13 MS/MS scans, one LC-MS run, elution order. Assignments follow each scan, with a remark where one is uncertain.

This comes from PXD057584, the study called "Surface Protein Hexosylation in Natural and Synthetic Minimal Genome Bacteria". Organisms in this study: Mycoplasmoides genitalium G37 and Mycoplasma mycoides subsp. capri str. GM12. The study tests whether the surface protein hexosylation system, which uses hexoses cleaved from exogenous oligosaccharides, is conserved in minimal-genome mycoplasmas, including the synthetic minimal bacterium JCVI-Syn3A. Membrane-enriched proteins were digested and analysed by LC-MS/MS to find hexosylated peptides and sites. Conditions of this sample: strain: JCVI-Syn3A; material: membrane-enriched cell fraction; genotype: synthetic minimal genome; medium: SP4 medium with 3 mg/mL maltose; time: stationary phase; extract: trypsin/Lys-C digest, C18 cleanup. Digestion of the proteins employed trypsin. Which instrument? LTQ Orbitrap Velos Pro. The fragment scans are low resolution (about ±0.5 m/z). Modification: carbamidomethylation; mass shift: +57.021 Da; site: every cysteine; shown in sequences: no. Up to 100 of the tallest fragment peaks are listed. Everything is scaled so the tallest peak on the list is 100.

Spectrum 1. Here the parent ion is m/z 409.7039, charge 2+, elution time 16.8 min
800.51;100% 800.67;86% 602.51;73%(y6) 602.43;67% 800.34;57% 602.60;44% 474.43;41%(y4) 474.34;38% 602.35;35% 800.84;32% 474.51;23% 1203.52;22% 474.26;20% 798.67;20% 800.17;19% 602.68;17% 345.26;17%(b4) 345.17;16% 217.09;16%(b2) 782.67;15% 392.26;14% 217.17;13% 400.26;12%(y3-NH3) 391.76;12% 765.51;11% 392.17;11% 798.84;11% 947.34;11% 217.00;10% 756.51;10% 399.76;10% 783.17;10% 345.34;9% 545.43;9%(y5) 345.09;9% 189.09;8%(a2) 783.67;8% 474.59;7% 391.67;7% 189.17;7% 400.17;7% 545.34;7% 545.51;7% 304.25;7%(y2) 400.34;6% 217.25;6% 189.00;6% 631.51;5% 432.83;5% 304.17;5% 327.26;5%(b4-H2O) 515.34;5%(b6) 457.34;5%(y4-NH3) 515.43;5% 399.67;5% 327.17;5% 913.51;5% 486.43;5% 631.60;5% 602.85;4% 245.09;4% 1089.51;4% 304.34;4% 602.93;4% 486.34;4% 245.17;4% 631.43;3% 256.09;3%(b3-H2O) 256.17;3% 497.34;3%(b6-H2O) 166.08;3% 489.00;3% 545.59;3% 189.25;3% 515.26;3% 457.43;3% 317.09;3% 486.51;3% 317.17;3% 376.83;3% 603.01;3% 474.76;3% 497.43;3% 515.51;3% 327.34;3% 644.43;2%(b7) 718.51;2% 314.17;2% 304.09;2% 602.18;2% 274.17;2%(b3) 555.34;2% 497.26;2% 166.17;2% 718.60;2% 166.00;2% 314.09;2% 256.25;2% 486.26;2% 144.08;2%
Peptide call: DTGAGLER
Match probability: 65%
Could also be: another sequence or form 35%

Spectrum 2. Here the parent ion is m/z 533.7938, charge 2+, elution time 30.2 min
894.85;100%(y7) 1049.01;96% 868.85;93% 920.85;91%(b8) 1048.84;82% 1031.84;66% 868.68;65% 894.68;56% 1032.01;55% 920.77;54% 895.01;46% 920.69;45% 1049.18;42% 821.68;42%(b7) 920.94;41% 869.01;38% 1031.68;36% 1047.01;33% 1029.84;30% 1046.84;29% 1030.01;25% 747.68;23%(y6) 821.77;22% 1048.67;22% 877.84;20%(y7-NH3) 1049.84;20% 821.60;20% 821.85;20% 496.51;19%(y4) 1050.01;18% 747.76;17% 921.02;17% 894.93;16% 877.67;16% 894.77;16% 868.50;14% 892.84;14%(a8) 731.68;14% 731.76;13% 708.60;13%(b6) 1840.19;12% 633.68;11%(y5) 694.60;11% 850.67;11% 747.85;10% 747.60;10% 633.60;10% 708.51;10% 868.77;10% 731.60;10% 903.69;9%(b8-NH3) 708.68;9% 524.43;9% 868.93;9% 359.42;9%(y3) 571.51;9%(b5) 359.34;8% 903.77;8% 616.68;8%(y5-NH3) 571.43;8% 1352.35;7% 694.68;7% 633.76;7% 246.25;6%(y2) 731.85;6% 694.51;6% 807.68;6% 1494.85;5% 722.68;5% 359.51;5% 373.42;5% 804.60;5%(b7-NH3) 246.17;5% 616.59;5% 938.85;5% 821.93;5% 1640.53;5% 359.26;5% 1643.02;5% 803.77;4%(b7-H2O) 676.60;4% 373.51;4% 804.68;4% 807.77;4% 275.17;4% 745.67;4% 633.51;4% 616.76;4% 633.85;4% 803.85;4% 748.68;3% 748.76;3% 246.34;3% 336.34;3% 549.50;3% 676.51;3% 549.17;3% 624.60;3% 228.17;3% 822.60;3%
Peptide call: TAFNHHIVK
Match probability: 90%
Specificity: one end was not made by the enzyme
Residues the ladder does not order: T1-A2

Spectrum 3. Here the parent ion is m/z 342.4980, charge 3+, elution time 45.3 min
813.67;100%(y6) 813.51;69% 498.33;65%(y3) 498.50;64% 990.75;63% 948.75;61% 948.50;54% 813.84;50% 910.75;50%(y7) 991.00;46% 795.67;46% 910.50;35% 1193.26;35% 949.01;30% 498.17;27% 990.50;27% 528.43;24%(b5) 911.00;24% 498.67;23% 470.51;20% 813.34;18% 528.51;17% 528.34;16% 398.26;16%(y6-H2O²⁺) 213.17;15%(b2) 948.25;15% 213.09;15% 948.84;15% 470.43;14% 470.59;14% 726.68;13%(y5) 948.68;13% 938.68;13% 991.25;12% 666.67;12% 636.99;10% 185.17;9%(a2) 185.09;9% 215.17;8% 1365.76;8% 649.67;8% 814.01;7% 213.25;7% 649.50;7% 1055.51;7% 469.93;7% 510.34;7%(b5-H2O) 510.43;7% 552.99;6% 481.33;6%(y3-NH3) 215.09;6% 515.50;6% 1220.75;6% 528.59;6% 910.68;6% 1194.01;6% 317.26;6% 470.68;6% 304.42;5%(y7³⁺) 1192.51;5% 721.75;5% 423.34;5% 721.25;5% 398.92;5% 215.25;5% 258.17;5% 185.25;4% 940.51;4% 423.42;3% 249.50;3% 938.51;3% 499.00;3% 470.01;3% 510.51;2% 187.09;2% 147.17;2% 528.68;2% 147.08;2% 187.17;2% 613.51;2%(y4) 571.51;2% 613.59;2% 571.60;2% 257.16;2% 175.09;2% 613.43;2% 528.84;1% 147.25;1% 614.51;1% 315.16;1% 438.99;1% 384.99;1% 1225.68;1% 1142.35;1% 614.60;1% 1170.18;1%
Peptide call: DPSIDWHR
Match probability: 40%
Could also be: another sequence or form 60%

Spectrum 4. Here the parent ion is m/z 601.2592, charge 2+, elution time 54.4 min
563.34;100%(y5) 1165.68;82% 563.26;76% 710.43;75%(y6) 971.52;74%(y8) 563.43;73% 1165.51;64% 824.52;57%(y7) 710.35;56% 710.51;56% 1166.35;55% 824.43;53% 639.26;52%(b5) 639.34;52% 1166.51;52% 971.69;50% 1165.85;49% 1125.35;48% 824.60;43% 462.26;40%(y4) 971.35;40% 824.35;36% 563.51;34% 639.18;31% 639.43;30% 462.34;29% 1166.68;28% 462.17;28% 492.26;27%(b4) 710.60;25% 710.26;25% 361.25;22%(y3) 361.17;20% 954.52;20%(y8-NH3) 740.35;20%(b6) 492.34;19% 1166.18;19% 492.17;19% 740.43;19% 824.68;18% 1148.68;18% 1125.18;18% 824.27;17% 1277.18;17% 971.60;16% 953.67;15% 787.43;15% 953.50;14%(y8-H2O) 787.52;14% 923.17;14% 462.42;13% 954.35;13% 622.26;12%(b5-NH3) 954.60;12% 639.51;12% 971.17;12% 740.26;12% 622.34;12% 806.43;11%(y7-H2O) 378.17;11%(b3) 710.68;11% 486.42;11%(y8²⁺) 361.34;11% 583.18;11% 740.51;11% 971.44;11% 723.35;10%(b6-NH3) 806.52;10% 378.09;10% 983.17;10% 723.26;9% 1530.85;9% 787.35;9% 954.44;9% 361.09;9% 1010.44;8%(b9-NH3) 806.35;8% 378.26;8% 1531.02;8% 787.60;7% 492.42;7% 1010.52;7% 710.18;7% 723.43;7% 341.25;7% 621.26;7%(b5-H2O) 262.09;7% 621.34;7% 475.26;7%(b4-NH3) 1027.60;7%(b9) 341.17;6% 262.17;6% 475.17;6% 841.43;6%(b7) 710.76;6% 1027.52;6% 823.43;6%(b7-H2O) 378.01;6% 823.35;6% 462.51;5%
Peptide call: DDFNFTTGER
Match probability: 90%
Specificity: one end was not made by the enzyme
Residues the ladder does not order: G8-E9

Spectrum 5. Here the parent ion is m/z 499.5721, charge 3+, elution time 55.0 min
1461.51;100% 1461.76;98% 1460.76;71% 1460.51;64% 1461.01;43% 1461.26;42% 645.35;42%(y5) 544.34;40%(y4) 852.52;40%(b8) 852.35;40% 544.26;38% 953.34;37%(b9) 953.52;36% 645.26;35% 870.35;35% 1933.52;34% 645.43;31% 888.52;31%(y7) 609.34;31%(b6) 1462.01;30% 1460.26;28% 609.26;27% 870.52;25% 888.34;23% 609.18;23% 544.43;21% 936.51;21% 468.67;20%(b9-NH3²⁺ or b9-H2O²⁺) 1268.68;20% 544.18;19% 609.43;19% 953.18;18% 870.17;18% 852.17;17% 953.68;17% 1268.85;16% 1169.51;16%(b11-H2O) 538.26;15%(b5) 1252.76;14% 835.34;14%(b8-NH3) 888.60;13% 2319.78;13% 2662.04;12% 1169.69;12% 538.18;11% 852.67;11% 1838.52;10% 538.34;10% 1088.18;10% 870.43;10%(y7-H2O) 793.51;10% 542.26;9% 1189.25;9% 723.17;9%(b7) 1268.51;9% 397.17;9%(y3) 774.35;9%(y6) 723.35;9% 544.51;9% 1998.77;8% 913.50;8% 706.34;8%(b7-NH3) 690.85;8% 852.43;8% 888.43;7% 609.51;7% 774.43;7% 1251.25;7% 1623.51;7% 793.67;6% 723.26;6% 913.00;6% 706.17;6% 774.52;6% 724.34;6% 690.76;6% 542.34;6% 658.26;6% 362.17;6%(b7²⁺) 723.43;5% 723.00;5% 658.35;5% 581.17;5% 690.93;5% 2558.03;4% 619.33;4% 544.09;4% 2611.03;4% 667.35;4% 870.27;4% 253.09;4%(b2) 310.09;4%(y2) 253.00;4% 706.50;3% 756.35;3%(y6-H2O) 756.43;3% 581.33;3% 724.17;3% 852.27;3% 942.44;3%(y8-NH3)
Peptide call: DHVSVANETFSYK
Match probability: 99%
Specificity: one end was not made by the enzyme
Residues the ladder does not order: D1-H2, V3-V5, Y12-K13

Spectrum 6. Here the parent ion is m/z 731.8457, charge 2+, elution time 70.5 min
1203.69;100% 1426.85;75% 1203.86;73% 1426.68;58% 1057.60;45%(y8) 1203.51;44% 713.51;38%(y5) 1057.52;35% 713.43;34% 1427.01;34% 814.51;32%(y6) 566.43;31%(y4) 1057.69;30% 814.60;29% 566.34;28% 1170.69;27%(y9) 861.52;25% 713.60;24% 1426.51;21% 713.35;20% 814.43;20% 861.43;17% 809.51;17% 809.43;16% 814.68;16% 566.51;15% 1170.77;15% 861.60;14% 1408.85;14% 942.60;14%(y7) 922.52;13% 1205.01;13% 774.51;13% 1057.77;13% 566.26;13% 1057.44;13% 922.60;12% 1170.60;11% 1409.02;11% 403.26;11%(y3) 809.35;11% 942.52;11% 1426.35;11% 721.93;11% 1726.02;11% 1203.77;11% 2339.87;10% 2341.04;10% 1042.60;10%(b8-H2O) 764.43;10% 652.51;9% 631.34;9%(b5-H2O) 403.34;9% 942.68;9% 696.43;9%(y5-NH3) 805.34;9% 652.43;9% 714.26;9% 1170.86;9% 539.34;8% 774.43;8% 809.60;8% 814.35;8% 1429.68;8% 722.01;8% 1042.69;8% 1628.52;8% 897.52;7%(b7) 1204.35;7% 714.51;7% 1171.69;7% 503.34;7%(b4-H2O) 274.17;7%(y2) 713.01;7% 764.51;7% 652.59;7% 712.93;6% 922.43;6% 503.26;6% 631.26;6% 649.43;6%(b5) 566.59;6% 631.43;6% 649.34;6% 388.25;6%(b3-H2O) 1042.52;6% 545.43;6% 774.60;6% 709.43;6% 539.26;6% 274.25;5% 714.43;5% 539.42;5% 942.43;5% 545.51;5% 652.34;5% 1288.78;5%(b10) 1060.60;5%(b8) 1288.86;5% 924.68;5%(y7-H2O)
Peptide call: EYIDQTFYEVR
Match probability: 90%
Specificity: one end was not made by the enzyme
Residues the ladder does not order: E1-Y2

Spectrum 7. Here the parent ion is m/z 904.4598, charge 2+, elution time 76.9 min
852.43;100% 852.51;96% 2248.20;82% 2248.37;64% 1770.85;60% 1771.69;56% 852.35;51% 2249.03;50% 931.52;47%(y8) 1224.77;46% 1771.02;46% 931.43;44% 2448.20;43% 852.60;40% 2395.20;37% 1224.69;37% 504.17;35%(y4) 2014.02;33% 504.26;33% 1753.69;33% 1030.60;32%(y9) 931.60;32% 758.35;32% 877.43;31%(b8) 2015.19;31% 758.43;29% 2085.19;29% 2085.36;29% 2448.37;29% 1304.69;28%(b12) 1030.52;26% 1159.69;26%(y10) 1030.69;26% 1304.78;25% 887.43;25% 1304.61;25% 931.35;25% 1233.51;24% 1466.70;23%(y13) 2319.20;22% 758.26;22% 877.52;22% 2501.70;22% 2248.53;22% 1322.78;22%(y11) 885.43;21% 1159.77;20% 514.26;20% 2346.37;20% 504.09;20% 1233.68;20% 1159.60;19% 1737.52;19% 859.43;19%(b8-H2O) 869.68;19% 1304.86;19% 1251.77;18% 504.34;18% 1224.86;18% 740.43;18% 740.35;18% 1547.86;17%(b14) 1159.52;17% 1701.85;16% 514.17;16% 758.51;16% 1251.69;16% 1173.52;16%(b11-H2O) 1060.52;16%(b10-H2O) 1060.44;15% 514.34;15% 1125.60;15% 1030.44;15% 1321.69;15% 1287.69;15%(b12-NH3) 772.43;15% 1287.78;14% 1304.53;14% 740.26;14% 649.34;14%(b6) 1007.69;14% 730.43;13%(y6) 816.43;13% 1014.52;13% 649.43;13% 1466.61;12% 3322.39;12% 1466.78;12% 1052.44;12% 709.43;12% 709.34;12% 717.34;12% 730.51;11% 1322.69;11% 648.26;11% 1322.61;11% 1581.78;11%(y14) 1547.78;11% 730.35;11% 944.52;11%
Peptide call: IIDSGYEVSNLINENK
Match probability: 90%
Specificity: one end was not made by the enzyme
Residues the ladder does not order: S4-G5, S9-N10, N13-E14, N15-K16

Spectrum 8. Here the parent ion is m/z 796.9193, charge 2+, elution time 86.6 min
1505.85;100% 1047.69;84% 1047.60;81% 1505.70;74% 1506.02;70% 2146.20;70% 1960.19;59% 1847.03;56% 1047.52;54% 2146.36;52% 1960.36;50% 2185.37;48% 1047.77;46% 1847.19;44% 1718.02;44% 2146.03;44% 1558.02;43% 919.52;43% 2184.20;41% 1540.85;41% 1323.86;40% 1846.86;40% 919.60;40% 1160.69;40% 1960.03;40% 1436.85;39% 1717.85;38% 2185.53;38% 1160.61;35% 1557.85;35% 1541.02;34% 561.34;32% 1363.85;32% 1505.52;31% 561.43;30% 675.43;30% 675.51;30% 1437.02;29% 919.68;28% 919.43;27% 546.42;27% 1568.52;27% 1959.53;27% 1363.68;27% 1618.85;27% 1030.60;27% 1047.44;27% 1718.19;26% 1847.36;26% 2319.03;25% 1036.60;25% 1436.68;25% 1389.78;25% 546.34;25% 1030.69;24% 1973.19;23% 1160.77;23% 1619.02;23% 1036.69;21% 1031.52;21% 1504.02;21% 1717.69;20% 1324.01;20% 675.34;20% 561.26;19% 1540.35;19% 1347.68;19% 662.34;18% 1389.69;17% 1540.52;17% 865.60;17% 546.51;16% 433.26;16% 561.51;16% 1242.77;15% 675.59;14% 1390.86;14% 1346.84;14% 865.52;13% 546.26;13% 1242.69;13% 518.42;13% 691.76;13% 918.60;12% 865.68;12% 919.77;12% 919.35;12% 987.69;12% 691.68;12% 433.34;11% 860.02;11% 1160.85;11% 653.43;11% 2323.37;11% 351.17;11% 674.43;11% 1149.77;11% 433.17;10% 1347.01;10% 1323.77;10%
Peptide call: not identified

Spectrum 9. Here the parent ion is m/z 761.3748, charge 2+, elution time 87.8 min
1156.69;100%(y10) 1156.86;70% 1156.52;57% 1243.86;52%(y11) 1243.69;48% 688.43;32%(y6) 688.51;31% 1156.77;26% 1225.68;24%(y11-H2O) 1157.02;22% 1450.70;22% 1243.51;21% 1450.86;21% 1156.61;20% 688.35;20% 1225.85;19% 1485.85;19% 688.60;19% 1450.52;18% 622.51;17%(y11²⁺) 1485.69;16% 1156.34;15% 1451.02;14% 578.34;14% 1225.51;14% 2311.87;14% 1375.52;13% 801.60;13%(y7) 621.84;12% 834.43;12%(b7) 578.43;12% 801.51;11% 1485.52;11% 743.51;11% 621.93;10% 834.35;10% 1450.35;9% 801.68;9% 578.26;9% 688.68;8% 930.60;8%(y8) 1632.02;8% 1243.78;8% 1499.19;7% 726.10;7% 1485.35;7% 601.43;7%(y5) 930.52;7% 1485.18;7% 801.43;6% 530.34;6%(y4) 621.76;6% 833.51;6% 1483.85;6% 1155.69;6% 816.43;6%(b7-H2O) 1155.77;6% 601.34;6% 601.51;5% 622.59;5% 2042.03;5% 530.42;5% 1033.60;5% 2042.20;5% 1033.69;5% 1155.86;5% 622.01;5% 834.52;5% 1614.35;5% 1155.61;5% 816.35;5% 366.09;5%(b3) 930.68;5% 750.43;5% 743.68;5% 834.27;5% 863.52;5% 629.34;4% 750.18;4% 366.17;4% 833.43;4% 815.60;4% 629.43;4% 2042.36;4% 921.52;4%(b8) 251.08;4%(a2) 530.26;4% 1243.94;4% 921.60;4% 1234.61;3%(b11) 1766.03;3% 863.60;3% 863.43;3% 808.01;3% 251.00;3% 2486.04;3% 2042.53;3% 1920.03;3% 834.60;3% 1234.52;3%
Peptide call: DYSPEQ(deam)ISAEILR
Match probability: 90%
Residues the ladder does not order: D1-Y2, P4-E5, E10-I11, L12-R13

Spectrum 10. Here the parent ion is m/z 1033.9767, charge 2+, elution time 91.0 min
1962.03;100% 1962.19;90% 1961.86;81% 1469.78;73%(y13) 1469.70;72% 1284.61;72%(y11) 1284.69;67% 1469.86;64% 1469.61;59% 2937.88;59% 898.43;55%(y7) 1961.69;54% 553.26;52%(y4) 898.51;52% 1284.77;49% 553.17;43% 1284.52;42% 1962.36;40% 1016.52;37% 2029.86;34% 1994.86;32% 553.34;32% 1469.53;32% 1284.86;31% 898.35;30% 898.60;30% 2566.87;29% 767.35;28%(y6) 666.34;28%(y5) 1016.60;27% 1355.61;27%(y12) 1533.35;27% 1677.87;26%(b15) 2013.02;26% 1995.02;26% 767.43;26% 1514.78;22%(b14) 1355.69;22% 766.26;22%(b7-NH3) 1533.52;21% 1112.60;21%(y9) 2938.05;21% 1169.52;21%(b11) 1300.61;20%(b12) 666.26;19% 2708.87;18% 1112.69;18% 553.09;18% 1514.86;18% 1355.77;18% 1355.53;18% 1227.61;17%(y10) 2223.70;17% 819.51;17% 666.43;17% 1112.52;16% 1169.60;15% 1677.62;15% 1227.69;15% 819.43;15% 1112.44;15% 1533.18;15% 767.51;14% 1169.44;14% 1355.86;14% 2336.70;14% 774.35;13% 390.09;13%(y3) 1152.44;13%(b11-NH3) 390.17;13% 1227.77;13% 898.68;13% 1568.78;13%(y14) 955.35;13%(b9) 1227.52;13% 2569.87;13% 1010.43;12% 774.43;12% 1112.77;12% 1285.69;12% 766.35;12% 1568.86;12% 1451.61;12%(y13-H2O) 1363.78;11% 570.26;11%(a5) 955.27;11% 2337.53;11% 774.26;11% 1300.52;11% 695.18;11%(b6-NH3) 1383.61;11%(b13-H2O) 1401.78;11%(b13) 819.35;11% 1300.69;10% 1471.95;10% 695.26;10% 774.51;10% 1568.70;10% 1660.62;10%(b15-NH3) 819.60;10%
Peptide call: YGDYVNAGDTIMTLYTNR
Match probability: 99%
Specificity: one end was not made by the enzyme
Residues the ladder does not order: Y1-Y4, T10-I11, T16-R18

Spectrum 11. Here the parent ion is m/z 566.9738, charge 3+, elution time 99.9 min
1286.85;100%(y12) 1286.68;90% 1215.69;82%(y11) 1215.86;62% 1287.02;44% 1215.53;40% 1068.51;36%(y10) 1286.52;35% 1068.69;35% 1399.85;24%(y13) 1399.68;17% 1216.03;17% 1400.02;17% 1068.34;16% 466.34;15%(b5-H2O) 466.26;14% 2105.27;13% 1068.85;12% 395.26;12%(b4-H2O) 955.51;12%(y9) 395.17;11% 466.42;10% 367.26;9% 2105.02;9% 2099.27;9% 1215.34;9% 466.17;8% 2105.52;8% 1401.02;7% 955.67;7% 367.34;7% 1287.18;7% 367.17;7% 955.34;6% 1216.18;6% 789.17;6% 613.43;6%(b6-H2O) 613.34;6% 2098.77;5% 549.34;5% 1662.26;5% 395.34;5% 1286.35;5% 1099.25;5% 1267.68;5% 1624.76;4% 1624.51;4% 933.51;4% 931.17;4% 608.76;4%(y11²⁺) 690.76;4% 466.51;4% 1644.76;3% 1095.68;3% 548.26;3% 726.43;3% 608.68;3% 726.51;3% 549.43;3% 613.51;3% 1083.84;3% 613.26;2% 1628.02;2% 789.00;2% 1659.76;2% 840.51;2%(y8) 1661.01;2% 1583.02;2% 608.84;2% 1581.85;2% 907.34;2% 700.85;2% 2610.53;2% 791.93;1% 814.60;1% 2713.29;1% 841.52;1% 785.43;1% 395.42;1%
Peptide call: EGIIAFIDGDGLHITK
Match probability: 99%
Specificity: one end was not made by the enzyme
Residues the ladder does not order: E1-I3, G9-K16

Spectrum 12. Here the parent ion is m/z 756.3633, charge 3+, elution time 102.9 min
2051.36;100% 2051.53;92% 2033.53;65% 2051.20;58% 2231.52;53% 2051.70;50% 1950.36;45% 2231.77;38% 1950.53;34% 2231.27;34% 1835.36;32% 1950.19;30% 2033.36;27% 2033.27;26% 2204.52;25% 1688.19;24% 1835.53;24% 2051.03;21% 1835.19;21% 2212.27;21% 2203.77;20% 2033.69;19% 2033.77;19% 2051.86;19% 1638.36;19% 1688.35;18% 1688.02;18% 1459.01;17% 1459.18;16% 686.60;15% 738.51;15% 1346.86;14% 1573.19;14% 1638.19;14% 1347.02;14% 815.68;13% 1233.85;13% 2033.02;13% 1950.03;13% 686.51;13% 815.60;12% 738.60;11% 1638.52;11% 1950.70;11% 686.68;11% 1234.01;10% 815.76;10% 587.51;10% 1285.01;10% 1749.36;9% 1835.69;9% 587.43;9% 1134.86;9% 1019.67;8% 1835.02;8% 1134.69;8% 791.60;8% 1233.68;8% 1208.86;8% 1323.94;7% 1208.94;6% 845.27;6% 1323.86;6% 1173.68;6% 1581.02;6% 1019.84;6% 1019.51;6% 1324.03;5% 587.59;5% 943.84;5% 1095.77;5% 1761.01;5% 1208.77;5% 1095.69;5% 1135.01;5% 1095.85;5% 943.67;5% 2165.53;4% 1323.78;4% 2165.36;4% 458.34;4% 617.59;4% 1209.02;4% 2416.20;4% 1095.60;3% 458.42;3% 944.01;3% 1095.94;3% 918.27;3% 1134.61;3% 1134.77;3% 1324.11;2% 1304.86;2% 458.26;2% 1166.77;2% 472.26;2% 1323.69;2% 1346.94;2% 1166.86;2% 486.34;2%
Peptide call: unidentified

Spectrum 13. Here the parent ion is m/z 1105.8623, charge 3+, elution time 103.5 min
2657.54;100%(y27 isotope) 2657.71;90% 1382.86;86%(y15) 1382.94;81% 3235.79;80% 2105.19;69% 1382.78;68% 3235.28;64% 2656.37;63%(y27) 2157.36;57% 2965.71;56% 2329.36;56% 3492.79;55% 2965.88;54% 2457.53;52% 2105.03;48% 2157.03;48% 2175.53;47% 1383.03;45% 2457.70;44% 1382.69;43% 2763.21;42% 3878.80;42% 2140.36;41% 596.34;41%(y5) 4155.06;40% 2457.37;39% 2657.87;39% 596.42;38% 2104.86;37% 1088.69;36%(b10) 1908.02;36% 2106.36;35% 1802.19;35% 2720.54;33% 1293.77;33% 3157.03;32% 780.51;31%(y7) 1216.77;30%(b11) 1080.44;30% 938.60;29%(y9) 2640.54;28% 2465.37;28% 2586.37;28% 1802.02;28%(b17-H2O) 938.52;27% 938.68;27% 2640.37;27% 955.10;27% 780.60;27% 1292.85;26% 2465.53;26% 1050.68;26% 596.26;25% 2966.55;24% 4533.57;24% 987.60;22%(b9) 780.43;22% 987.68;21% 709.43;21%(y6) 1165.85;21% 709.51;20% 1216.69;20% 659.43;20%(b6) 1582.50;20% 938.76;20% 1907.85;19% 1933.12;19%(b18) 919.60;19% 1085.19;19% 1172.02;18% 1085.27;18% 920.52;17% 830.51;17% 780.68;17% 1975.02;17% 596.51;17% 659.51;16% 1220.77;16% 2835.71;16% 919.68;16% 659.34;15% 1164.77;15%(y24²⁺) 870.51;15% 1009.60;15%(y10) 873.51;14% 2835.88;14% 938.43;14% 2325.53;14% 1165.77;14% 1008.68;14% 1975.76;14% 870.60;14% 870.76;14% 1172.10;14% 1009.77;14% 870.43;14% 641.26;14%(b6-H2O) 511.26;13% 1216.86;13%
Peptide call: SVCQAIAEQTQNGAFTLIGGGDSASAAINMGFK selected as M+1
Match probability: 50%
Could also be: SVCQAIAEQTQN(deam)GAFTLIGGGDSASAAINMGFK 30%; another sequence or form 20%
Either deamidation, or the instrument picked a heavier isotope.